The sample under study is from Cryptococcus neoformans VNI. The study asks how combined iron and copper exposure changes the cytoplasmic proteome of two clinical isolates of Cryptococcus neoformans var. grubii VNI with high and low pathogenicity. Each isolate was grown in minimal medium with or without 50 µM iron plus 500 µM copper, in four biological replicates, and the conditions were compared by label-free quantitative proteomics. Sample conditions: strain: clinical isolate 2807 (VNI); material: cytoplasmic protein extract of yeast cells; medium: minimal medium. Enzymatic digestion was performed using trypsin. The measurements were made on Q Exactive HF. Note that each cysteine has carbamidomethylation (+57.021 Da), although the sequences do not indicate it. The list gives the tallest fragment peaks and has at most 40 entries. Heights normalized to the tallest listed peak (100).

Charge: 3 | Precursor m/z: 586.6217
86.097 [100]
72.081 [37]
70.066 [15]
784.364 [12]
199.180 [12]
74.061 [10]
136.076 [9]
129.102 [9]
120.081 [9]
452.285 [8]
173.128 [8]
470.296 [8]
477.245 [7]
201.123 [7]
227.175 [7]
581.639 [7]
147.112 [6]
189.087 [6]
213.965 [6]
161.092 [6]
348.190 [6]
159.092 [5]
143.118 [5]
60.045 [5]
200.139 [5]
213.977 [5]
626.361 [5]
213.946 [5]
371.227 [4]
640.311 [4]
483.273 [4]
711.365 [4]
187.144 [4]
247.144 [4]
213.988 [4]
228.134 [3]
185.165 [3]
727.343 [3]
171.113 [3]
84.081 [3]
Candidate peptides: {"TSDKVWGSIGSYMQAK": "90%"}
Calculated mass: 1756.8454 Da | Matched intensity: 65% | From protein: NAD(P)-binding domain-containing protein (CNAG_00932, J9VL37) | Organism: Cryptococcus neoformans | Observed mass: 1756.843 Da | Residues the ladder does not order: T1-S2, D3-I9, M13-A15
Fragment annotation: 60.045 (S immonium), 72.081 (V immonium), 74.061 (y1++), 84.081 (K-NH3 immonium), 86.097 (L/I immonium), 129.102 (y1-H2O), 136.076 (Y immonium), 143.118 (int(IG-CO)), 147.112 (y1), 159.092 (W immonium), 161.092 (a2), 171.113 (int(IG)), 189.087 (b2), 200.139 (y2-H2O), 201.123 (y2-NH3), 477.245 (y4), 640.311 (y5), 727.343 (y6), 784.364 (y7)